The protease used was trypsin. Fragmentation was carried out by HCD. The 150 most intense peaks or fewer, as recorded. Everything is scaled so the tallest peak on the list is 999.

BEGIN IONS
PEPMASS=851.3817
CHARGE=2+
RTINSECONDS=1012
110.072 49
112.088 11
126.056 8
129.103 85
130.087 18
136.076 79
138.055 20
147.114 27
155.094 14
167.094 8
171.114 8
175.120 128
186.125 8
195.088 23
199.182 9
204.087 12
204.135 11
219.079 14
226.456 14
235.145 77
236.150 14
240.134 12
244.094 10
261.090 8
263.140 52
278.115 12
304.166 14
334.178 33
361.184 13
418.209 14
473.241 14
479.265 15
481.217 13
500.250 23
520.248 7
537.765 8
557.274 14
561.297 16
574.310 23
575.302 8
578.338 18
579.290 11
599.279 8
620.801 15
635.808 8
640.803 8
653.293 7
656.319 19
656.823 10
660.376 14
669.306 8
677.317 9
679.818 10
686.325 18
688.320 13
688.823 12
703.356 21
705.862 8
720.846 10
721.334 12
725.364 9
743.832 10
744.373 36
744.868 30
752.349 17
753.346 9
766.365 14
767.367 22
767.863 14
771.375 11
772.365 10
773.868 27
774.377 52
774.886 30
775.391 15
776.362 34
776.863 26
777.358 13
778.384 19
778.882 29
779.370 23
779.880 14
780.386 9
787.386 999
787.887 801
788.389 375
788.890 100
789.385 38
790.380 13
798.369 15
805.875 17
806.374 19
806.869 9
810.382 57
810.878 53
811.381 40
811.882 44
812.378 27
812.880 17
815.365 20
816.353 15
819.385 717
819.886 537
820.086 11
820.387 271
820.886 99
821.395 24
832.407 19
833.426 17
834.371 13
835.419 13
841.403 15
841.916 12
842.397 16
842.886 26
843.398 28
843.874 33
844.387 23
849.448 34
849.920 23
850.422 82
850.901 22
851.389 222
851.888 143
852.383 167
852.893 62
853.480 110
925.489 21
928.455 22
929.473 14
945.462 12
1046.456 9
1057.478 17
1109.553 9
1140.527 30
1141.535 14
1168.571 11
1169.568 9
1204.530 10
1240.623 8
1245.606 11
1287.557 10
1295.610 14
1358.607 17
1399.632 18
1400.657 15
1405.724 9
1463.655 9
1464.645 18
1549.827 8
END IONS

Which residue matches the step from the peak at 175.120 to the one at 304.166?
Spacing 129.046 -> glutamate (E), residue mass 129.043.

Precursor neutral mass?
1700.749 Da, the result of (m/z minus 1.00728) times 2.

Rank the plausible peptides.
YVAM(+15.99)M(+15.99)ELEERNER
Match confidence: 99%

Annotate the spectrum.
112.088 is imm. R-NH3, 136.076 is imm. Y, 175.120 is y_1, 235.145 is a_2, 236.150 is a_2 iso1, 263.140 is b_2, 304.166 is y_2, 334.178 is b_3, 418.209 is y_3, 473.241 is y_7 2+, 481.217 is b_4, 537.765 is y_8 2+, 557.274 is y_4-NH3, 574.310 is y_4, 686.325 is y_5-NH3, 703.356 is y_5, 815.365 is y_6-NH3, 819.385 is parent-CH4SO 2+, 819.886 is parent-CH4SO 2+ iso1, 820.387 is parent-CH4SO 2+ iso2, 820.886 is parent-CH4SO 2+ iso3, 832.407 is y_6, 842.397 is parent-H2O 2+, 842.886 is parent-NH3 2+, 851.389 is parent 2+, 851.888 is parent 2+ iso1, 852.383 is parent 2+ iso2, 928.455 is y_7-NH3, 945.462 is y_7, 1057.478 is y_8-NH3, 1204.530 is y_9-NH3, 1463.655 is b_12-CH4SO

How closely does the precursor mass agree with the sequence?
Theory gives m/z 851.3822; the error is then -0.6 ppm.

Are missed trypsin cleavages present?
The sequence shows 1: after R10.

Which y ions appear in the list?
y1, y2, y3, y4, y5, y6, y7 and y8.

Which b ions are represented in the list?
b2, b3 and b4.